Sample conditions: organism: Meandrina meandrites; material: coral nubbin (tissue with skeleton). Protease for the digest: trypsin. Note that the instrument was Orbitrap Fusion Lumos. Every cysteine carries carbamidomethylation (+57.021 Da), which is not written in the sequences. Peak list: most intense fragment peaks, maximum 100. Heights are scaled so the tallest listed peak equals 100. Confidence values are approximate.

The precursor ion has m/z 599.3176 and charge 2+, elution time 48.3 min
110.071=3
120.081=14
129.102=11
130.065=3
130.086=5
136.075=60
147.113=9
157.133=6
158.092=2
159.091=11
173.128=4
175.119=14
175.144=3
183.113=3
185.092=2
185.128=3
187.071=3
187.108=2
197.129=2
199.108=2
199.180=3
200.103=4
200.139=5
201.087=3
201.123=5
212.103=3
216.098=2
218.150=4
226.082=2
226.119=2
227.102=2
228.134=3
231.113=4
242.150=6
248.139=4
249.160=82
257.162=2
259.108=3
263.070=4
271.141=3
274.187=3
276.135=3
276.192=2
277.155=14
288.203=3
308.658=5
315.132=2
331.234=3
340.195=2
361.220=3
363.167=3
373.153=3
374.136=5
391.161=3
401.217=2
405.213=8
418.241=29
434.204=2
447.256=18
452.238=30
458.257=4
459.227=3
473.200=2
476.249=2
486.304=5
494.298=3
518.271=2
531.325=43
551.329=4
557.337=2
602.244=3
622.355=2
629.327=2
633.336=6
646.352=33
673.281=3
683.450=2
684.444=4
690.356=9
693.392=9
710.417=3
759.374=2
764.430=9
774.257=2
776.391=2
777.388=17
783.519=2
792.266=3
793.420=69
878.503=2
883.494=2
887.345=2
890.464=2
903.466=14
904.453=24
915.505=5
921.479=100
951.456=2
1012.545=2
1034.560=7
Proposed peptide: YIQFDLGSVR
Confidence: 99%
Formula: C55H84N14O16; Calculated monoisotopic mass: 1196.6190 Da; Matched intensity: 67%; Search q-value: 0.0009; Precursor neutral mass: 1196.621 Da; Order not shown by the fragments: none
Annotation:
120.081  immonium F
136.075  immonium Y
158.092  y1-NH3
175.119  y1
187.108  internal-SV
242.150  internal-IQ
248.139  internal-QF-CO
249.160  a2
257.162  y2-NH3
274.187  y2
276.135  internal-QF
277.155  b2
361.220  y3
391.161  internal-QFD
401.217  y4-NH3
405.213  b3
418.241  y4
452.238  y8-H2O++
531.325  y5
629.327  y6-NH3
646.352  y6
776.391  y7-NH3
793.420  y7
903.466  y8-H2O
904.453  y8-NH3
921.479  y8
1034.560  y9